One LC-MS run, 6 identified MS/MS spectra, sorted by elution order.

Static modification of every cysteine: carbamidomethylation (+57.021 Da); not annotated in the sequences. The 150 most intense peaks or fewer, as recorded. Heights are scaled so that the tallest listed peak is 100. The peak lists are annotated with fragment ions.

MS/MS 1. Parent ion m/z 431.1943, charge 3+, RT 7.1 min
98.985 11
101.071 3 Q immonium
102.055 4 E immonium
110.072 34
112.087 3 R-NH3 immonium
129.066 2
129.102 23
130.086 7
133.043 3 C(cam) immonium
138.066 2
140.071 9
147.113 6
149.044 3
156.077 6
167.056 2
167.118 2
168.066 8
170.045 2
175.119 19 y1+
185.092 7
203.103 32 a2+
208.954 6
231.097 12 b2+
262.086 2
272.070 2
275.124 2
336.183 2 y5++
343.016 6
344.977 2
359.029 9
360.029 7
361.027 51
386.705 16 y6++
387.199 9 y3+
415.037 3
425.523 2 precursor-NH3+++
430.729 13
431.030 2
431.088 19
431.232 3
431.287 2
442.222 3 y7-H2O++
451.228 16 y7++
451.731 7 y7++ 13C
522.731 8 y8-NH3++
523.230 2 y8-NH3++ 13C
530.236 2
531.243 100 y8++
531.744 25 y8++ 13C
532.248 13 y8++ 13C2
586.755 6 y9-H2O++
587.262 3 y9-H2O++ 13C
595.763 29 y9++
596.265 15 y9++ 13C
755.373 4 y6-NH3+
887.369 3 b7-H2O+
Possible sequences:
1) TECETQRPDR [0.99]
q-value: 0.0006

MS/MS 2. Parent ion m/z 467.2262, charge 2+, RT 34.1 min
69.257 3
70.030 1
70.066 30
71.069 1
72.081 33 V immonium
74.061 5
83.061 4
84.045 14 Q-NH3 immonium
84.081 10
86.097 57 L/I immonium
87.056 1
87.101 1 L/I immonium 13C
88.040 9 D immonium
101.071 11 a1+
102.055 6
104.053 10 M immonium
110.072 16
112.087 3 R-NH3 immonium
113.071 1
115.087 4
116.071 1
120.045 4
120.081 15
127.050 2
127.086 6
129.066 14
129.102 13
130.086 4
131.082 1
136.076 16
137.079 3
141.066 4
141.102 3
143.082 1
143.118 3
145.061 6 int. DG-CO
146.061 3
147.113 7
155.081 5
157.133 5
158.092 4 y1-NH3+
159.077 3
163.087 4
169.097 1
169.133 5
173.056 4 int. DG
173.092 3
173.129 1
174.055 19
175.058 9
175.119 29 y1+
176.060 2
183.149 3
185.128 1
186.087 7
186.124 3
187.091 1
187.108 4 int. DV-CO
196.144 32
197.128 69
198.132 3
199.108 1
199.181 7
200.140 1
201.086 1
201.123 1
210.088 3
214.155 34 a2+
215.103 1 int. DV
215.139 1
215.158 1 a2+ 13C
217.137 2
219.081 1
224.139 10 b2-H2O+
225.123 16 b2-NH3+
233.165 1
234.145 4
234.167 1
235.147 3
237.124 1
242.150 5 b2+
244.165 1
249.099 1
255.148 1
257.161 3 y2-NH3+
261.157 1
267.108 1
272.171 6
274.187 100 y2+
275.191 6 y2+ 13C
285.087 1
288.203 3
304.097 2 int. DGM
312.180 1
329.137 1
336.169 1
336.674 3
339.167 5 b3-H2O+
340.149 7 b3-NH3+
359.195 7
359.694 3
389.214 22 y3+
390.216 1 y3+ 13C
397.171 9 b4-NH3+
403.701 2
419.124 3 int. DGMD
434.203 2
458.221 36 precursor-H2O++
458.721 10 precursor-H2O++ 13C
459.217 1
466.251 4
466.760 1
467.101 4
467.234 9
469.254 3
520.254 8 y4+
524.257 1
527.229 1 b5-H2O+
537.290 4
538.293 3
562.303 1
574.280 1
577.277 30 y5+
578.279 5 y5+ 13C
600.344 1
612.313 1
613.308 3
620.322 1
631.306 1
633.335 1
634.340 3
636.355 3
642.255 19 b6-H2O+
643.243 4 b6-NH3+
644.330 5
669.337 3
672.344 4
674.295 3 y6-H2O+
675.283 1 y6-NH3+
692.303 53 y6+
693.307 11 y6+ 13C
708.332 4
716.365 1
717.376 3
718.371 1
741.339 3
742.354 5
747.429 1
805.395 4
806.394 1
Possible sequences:
1) QIDGMDVR [0.99]
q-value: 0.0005

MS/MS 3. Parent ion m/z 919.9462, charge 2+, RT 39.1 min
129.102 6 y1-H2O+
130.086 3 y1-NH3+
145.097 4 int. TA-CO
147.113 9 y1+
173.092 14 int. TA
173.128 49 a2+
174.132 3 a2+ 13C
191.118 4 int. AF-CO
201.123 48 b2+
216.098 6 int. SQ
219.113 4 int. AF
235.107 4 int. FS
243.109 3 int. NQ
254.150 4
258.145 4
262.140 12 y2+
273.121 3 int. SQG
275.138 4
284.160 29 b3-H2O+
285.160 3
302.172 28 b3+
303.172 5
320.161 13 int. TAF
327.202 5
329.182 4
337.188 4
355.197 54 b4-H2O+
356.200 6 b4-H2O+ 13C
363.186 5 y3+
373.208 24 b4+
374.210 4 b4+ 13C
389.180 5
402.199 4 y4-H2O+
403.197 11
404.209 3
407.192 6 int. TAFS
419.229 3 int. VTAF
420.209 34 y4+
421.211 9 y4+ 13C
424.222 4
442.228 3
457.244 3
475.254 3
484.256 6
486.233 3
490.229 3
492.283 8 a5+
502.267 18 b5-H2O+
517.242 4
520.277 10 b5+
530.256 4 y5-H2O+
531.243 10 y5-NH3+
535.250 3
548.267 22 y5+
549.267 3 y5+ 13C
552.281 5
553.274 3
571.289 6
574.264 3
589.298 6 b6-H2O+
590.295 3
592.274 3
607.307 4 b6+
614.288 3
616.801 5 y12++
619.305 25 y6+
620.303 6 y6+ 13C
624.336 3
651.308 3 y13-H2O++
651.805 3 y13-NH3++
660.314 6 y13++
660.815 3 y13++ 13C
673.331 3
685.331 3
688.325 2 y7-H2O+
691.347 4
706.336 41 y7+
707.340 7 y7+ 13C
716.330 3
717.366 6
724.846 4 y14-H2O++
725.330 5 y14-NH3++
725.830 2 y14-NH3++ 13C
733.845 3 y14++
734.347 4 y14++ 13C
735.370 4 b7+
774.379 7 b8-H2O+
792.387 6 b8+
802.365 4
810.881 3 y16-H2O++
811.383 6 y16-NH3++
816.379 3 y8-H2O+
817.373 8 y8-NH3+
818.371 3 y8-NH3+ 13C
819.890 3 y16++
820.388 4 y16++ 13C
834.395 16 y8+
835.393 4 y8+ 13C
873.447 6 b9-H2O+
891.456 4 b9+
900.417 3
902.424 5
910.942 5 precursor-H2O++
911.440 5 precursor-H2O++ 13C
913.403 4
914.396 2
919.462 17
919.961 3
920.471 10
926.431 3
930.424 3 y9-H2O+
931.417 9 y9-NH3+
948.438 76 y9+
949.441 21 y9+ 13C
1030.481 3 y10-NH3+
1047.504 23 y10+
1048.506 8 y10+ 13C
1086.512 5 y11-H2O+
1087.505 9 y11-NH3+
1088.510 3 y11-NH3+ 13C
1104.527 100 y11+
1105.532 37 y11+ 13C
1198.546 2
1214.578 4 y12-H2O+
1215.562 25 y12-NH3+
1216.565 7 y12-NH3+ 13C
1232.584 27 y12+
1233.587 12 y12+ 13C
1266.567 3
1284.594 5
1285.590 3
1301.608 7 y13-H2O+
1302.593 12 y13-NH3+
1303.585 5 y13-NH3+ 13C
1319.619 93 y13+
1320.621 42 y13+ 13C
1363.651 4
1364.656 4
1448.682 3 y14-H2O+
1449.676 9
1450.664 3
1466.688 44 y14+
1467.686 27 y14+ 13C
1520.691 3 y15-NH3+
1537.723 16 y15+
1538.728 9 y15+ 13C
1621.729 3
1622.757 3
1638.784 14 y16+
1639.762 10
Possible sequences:
1) TVTAFSQGVNQSAQGTDK [0.99]
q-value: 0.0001

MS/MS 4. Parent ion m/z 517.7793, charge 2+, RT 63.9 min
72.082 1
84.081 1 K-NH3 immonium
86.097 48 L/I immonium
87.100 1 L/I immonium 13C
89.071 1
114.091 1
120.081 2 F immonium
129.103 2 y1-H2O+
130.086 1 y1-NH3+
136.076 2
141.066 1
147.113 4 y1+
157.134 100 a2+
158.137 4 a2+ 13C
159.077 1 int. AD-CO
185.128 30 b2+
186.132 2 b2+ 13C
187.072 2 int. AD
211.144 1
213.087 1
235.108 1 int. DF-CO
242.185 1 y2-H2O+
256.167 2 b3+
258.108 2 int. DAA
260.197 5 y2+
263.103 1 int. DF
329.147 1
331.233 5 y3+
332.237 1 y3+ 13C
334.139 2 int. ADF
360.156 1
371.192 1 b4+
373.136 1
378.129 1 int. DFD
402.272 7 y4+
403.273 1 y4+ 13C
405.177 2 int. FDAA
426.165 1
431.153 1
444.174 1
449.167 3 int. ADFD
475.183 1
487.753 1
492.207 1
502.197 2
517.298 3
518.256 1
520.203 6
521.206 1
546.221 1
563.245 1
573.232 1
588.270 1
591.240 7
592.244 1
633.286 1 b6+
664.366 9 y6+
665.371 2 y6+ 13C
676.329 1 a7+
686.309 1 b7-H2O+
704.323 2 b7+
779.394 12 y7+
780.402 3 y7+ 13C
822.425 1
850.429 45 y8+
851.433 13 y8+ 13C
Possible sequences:
1) AIADFDAALK [0.99]
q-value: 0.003

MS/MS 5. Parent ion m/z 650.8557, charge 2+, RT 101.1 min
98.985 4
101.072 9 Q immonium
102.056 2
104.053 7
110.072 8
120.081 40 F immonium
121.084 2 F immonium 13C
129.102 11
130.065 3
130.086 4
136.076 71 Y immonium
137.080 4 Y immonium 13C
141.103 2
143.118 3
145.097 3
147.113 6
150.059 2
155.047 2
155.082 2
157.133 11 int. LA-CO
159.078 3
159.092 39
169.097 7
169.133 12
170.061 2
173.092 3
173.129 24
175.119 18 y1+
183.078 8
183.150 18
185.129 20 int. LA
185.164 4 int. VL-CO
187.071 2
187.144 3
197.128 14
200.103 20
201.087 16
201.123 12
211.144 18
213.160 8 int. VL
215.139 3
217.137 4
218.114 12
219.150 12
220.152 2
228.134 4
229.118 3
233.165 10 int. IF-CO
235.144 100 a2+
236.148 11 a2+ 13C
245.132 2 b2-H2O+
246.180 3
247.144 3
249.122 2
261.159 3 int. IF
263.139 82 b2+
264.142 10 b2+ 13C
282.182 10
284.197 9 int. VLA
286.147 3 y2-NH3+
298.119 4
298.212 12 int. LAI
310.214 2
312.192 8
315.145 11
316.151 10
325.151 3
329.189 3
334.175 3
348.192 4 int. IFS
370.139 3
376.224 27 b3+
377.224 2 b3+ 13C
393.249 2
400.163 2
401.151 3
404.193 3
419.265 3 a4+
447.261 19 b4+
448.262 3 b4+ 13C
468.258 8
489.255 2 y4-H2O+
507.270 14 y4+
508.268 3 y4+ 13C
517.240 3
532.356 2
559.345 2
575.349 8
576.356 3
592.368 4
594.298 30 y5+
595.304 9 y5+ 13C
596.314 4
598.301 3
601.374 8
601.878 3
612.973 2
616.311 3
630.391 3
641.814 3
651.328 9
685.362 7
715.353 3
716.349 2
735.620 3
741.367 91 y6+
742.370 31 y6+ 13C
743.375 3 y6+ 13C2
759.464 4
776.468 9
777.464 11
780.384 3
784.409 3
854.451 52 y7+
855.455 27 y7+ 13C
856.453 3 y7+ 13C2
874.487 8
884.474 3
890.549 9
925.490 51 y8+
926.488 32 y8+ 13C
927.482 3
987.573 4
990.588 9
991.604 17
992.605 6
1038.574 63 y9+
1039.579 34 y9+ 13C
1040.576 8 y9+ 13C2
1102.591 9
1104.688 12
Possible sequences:
1) YVLAIFSGFQR [0.99]
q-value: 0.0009

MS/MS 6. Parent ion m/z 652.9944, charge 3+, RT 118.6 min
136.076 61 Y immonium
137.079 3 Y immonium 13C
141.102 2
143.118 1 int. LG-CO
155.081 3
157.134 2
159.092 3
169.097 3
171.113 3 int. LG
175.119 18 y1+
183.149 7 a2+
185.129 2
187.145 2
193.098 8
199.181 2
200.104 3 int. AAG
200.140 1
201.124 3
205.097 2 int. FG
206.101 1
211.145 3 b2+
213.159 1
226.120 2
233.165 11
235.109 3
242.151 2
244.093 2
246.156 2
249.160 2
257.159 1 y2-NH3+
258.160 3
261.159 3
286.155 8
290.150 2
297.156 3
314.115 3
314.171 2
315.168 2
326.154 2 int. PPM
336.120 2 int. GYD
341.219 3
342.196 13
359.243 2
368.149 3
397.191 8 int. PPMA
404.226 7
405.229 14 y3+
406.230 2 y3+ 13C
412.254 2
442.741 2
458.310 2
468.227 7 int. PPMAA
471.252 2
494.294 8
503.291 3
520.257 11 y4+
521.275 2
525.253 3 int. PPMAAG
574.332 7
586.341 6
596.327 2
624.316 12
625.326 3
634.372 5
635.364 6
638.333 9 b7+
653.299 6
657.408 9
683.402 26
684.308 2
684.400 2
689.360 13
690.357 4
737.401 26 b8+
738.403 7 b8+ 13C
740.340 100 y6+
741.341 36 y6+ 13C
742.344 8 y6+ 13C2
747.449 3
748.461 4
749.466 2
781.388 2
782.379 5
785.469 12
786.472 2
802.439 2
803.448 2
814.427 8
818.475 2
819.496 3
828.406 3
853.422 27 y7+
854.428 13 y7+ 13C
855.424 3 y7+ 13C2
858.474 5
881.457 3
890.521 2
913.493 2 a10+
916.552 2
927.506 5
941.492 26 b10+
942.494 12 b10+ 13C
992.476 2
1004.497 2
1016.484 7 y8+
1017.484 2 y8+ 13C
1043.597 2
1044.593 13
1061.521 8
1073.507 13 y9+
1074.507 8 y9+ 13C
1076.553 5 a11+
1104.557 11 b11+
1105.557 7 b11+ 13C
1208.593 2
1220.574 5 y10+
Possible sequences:
1) LPPMAAGVFGYLGYDMVR [0.99]
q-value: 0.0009

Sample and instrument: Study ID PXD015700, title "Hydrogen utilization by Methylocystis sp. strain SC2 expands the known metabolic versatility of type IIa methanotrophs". Sampled organism(s): Methylocystis hydrogenophila. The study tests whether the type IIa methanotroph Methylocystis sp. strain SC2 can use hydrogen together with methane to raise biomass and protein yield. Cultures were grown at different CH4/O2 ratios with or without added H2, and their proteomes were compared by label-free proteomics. The protease here was trypsin. Acquisition was done on Q Exactive.